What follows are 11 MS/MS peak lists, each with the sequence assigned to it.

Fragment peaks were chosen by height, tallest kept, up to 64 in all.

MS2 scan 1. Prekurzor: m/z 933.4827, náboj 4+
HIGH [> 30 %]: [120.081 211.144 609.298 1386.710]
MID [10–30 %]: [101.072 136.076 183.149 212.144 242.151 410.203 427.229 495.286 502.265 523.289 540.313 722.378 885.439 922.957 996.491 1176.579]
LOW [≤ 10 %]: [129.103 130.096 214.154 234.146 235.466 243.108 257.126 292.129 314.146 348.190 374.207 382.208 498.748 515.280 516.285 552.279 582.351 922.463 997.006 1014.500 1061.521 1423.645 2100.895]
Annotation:
234.146  y2 +SK
348.190  y3 +N
552.279  y5 +GF
609.298  y6 +G
722.378  y7 +L
885.439  y8 +Y
1176.579  y10 +YQ
1386.710  y12 +PL
242.151  b3 +LGA
427.229  b5 +NA
540.313  b6 +I
922.463  b19++
129.103  y1-H2O
996.491  y9-NH3
498.748  y9-NH3++
410.203  b5-NH3
523.289  b6-NH3
214.154  a3
183.149  int(IP-CO)
211.144  int(IP)
243.108  int(GAN)
257.126  int(ANA)
292.129  int(YQ)
314.146  int(GANA)
374.207  int(PLY)
502.265  int(PLYQ)
101.072  imm(Q)
120.081  imm(F)
136.076  imm(Y)
Ranked matches: {"LGANAILGVSM[+15.9949]AC[+71.0371]ARAAADFLQIPLYQYLGGFNSK": "90%"}

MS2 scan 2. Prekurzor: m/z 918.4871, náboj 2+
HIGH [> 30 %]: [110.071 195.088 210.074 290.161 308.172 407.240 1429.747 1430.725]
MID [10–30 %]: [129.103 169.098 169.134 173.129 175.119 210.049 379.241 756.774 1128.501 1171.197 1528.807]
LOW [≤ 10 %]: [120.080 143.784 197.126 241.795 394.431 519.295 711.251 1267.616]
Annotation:
175.119  y1 +R
1429.747  y12
1528.807  y13 +V
195.088  b2 +HG
308.172  b3 +I
407.240  b4 +V
290.161  b3-H2O
110.071  imm(H)
Ranked matches: {"HGIVPIIC[+71.0371]VGETLEER": "90%"}

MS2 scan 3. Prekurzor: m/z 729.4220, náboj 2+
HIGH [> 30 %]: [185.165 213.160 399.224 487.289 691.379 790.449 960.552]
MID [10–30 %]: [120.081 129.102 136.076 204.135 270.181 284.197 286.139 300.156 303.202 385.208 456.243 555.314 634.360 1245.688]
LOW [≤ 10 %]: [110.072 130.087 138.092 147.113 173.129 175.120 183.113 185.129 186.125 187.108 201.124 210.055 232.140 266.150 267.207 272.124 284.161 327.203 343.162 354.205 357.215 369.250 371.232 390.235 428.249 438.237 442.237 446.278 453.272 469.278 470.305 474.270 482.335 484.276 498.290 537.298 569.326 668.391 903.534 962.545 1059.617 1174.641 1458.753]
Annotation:
147.113  y1 +K
204.135  y2 +G
303.202  y3 +V
390.235  y4 +S
487.289  y5 +P
634.360  y6 +F
691.379  y7 +G
790.449  y8 +V
903.534  y9 +L
960.552  y10 +G
1059.617  y11 +V
1174.641  y12 +D
1245.688  y13 +A
213.160  b2 +VL
284.197  b3 +A
399.224  b4 +D
498.290  b5 +V
555.314  b6 +G
129.102  y1-H2O
130.087  y1-NH3
186.125  y2-H2O
187.108  y2-NH3
469.278  y5-H2O
185.165  a2
371.232  a4
185.129  int(LA)
266.150  int(PSV-H2O)
270.181  int(VGL)
272.124  int(DVG)
284.161  int(PSV)
286.139  int(ADV)
300.156  int(LAD)
327.203  int(GLVG)
343.162  int(ADVG)
369.250  int(VGLV)
385.208  int(DVGL)
120.081  imm(F)
Ranked matches: {"VLADVGLVGFPSVGK": "99%"}

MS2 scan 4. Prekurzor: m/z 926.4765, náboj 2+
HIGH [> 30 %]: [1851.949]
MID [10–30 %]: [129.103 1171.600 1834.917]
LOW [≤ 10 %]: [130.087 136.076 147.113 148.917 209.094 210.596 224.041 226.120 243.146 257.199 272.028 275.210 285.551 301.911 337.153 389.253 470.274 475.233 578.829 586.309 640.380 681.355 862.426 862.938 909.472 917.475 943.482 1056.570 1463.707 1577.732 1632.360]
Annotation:
147.113  y1 +K
275.210  y2 +K
389.253  y3 +N
681.355  y5 +YE
909.472  y7 +ID
470.274  b4
640.380  b6 +GI
943.482  b9 +SSE
1056.570  b10 +I
1171.600  b11 +D
586.309  b11++
1463.707  b13 +YE
1577.732  b14 +N
129.103  y1-H2O
130.087  y1-NH3
257.199  y2-H2O
917.475  p-H2O++
1851.949  p
136.076  imm(Y)
Ranked matches: {"LREAGISSEIDYENKK": "99%"}

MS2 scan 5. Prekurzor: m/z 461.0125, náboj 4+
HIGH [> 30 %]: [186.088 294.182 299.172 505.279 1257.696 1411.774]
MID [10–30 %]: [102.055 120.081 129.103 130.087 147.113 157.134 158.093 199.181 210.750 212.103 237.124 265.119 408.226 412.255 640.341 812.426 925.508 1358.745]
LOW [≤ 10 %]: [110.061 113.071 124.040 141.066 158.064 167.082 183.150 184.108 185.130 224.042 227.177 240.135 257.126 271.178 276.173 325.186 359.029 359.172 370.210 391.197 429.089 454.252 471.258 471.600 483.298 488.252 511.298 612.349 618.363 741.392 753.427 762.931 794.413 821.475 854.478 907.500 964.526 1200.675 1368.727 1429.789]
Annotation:
147.113  y1 +K
294.182  y2 +F
408.226  y3 +N
505.279  y4 +P
618.363  y5 +L
1200.675  y10
1257.696  y11 +G
1358.745  y12 +T
1429.789  y13 +A
186.088  b2 +NA
299.172  b3 +I
412.255  b4 +I
483.298  b5 +A
129.103  y1-H2O
130.087  y1-NH3
276.173  y2-H2O
391.197  y3-NH3
488.252  y4-NH3
1411.774  y13-H2O
762.931  y14-H2O++
964.526  b10-NH3
158.093  a2
271.178  a3
157.134  int(AI-CO)
184.108  int(PN-CO)
185.130  int(AI)
199.181  int(II-CO)
212.103  int(PN)
227.177  int(II)
325.186  int(LPN)
359.172  int(PNF)
102.055  imm(E)
120.081  imm(F)
Ranked matches: {"NAIIATGSRPIELPNFK": "99%"}

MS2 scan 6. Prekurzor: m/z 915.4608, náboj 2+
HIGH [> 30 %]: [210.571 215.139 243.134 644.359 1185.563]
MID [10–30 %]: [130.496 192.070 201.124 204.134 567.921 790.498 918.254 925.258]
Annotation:
204.134  y2 +GK
644.359  y6
1185.563  y11
243.134  b2 +LE
215.139  a2
Ranked matches: {"LEITSTPNQDSPLTEGK": "90%"}

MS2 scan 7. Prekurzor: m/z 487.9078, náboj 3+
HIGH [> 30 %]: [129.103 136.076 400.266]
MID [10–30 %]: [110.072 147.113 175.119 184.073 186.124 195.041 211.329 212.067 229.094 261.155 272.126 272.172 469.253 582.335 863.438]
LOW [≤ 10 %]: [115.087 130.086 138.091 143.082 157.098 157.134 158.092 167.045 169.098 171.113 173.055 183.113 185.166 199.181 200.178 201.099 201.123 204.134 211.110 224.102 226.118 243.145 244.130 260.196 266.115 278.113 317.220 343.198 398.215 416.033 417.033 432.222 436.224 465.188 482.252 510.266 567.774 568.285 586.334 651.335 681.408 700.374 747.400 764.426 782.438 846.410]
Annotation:
147.113  y1 +K
400.266  y3 +PR
586.334  y5 +AD
700.374  y6 +N
863.438  y7 +Y
432.222  y7++
510.266  y9++ +GV
567.774  y10++ +D
229.094  b2 +NN
129.103  y1-H2O
130.086  y1-NH3
846.410  y7-NH3
212.067  b2-NH3
201.099  a2
272.126  int(VDG)
136.076  imm(Y)
Ranked matches: {"NNVDGVYNADPRK": "99%"}

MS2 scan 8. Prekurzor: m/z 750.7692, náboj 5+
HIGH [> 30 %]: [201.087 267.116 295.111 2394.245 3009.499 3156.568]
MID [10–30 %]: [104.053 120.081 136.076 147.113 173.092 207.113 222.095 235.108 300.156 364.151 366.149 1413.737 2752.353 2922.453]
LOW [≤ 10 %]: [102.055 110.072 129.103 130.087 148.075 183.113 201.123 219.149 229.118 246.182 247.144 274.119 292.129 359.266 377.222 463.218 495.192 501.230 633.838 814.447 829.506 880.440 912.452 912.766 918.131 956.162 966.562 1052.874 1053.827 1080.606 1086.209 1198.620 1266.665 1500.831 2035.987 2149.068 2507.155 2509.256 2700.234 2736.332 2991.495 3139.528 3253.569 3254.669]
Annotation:
147.113  y1 +K
246.182  y2 +V
359.266  y3 +L
829.506  y7
966.562  y8 +H
1080.606  y9 +N
1266.665  y11 +GE
633.838  y11++
1413.737  y12 +F
814.447  y14++ +TI
2394.245  y20
2509.256  y21 +D
2752.353  y23 +NE
918.131  y23+++
2922.453  y25 +GL
3009.499  y26 +S
3156.568  y27 +F
295.111  b2 +MY
366.149  b3 +A
495.192  b4 +E
129.103  y1-H2O
130.087  y1-NH3
2991.495  y26-H2O
3139.528  y27-NH3
267.116  a2
173.092  int(AE-CO)
201.087  int(AE)
201.123  int(EV-CO)
207.113  int(YA-CO)
219.149  int(VF-CO)
229.118  int(EV)
235.108  int(YA)
247.144  int(VF)
274.119  int(FSG-H2O)
292.129  int(FSG)
300.156  int(AEV)
364.151  int(YAE)
463.218  int(YAEV)
102.055  imm(E)
104.053  imm(M)
110.072  imm(H)
120.081  imm(F)
136.076  imm(Y)
Ranked matches: {"MYAEVFSGLNEDPKEHFQTIFGENHEELVLVK": "99%"}

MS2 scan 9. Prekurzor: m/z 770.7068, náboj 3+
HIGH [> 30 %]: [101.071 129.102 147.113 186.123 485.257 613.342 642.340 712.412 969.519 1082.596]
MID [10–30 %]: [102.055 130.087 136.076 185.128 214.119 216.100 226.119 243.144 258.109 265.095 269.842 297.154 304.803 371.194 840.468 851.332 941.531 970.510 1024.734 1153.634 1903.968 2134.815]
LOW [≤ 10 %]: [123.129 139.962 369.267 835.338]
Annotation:
147.113  y1 +K
613.342  b6
712.412  b7 +V
840.468  b8 +Q
969.519  b9 +E
485.257  b9++
1082.596  b10 +L
1153.634  b11 +A
129.102  y1-H2O
130.087  y1-NH3
371.194  int(QEL)
101.071  imm(Q)
102.055  imm(E)
Ranked matches: {"RAGINTVQELANKTEEDM(ox)M(ox)K": "90%"}

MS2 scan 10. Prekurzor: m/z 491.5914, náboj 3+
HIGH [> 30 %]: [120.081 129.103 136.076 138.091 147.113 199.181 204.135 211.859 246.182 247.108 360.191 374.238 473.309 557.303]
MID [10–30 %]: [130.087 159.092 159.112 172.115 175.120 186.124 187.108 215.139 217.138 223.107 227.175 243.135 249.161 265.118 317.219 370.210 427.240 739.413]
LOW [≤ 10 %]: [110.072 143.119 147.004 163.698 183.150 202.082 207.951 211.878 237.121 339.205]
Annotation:
147.113  y1 +K
204.135  y2 +G
317.219  y3 +L
159.112  y3++
374.238  y4 +G
473.309  y5 +V
227.175  b2 +II
129.103  y1-H2O
130.087  y1-NH3
186.124  y2-H2O
187.108  y2-NH3
199.181  a2
202.082  int(GGS)
370.210  int(NVVG)
Ranked matches: {"IIEDDGGSNVVGLGK": "90%"}

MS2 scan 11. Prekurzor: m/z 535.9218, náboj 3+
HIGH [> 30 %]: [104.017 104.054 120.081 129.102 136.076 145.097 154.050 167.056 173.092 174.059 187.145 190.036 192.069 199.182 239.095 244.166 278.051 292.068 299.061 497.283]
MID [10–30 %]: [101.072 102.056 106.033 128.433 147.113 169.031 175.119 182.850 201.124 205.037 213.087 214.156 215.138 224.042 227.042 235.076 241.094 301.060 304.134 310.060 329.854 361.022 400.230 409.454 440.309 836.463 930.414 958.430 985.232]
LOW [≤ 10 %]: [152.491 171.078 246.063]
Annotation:
175.119  y1 +R
400.230  y4 +PGA
497.283  y5 +P
173.092  b2 +TA
304.134  b3 +M
145.097  a2
101.072  imm(Q)
102.056  imm(E)
104.054  imm(M)
120.081  imm(F)
Ranked matches: {"TAMVFGQMNEPPGAR": "90%"}

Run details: Taxonomy: Bacillus subtilis subsp. subtilis str. 168. Digestion protease: trypsin. Spectra from Q Exactive.